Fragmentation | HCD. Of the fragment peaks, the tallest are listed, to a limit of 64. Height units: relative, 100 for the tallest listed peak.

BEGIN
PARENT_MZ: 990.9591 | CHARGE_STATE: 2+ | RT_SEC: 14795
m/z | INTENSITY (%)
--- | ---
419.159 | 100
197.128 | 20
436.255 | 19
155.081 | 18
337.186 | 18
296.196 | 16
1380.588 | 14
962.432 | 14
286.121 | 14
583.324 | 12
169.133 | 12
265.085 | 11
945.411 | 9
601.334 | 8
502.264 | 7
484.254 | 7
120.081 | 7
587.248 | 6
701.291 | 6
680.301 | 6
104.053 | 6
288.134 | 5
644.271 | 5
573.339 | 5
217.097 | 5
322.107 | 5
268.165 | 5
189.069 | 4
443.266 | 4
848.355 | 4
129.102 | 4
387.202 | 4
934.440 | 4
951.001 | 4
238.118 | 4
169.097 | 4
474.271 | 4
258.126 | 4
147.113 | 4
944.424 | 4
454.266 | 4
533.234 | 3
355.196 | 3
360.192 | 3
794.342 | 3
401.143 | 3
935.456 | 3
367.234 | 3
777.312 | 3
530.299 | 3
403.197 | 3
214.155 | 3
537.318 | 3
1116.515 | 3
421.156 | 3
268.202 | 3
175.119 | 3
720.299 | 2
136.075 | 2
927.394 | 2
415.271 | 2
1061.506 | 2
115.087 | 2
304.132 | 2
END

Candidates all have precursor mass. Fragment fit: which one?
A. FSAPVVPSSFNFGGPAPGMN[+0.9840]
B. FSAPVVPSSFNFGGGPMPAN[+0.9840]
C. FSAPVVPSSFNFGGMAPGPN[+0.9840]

Which one? A, FSAPVVPSSFNFGGPAPGMN[+0.9840]. b and y ions matched in the spectrum: 11 for A, 8 for B and 8 for C.

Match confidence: 99%
Assignments: [(265.085, "y(2)"), (322.107, "y(3)"), (419.159, "y(4)"), (587.248, "y(6)"), (644.271, "y(7)"), (701.291, "y(8)"), (848.355, "y(9)"), (1380.588, "y(14)"), (403.197, "b(4)"), (502.264, "b(5)"), (601.334, "b(6)"), (217.097, "b(2)-18"), (288.134, "b(3)-18"), (484.254, "b(5)-18"), (583.324, "b(6)-18"), (474.271, "a(5)"), (573.339, "a(6)"), (155.081, "internal-GP"), (169.097, "internal-AP"), (169.133, "internal-PV-28"), (189.069, "internal-GM"), (197.128, "internal-PV"), (268.165, "internal-APV"), (286.121, "internal-PGM"), (296.196, "internal-PVV"), (355.196, "internal-SAPV"), (367.234, "internal-APVV"), (533.234, "internal-PSSFN"), (680.301, "internal-PSSFNF"), (104.053, "M immonium"), (120.081, "F immonium")]